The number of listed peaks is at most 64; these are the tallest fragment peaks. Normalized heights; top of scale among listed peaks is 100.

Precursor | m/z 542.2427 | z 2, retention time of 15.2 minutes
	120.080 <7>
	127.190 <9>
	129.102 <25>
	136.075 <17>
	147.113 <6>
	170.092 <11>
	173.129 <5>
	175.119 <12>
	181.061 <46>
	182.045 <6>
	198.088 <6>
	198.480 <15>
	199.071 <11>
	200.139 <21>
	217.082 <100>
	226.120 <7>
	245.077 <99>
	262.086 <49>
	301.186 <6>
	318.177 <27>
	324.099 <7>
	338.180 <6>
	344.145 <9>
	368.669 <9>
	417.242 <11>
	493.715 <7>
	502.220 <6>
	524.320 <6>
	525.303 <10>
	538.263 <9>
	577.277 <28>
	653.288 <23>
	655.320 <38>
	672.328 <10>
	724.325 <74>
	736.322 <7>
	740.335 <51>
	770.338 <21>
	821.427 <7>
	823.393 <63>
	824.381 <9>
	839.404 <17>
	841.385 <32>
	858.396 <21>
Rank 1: DEVYC[Carbamidomethyl]VGNK [0.99]
PTMs: carbamidomethylation on C5 | Elemental formula: C45H70N12O17S | Calculated monoisotopic mass: 1082.4703 Da | Matched intensity: 40% | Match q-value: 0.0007 | Residues the ladder does not order: D1-E2, G7-N8
Matched peaks:
129.10 y1-H2O
136.08 imm Y
147.11 y1
217.08 a2
245.08 b2
318.18 y3
344.15 b3
417.24 y4
577.28 y5
740.34 y6
839.40 y7

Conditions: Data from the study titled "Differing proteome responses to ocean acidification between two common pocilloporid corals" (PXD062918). In terms of species, the sample is from Stylophora pistillata. Tissue lysed in 5% SDS buffer with grinding and sonication, reduced (DTT), alkylated (IAA), ethanol-precipitated, digested with trypsin, C18 SPE desalted; label-free LC-MS/MS on Q Exactive HF (P. damicornis) and Orbitrap Fusion Lumos. Experimental condition: material: whole body tissue; treatment: seawater pCO2 ~480 ppm (control); time: 62 days; medium: seawater at 28 C; method: Q Exactive HF, label-free. For digestion, trypsin was used. Acquired with HCD fragmentation.